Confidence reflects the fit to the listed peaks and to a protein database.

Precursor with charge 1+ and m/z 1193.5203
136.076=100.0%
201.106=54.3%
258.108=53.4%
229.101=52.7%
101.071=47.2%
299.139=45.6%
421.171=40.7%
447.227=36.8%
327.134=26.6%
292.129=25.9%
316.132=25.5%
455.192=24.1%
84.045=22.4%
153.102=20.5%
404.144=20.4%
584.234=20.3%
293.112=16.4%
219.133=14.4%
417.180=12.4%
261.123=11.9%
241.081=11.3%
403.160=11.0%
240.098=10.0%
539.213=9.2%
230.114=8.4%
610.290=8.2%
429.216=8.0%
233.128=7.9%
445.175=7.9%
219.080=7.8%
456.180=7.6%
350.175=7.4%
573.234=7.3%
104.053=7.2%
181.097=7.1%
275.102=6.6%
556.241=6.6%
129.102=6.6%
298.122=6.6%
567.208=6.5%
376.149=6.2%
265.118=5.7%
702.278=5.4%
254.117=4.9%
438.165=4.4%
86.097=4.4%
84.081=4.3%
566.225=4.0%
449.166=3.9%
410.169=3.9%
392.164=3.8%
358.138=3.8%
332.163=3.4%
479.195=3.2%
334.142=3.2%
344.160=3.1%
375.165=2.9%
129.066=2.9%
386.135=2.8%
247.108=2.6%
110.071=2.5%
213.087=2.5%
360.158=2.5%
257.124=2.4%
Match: YYQEYPMSI, 99%
Modifications: none; Chemical formula: C56H76N10O17S; Calculated mass: 1192.5111 Da; Error: +1.6 ppm; Matched intensity: 53%; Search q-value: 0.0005; Organism: Homo sapiens; Neutral mass: 1192.513 Da
Annotated peaks: y2 219.133 | y3 350.175 | y4 447.227 | y5 610.290 | b2 327.134 | b3 455.192 | b4 584.234 | y3-H2O 332.163 | y4-H2O 429.216 | b4-H2O 566.225 | b4-NH3 567.208 | a2 299.139 | a4 556.241 | int PMS-H2O 298.122 | int PMS 316.132 | int YPM 392.164 | int YQE-H2O 403.160 | int YQE 421.171 | int YPMS 479.195 | immonium E-H2O 84.045 | immonium L/I 86.097 | immonium Q 101.071 | immonium M 104.053 | immonium Y 136.076

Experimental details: Sample origin: Homo sapiens. Note that the peptides were measured with no protease digestion. Spectrometer: Q Exactive.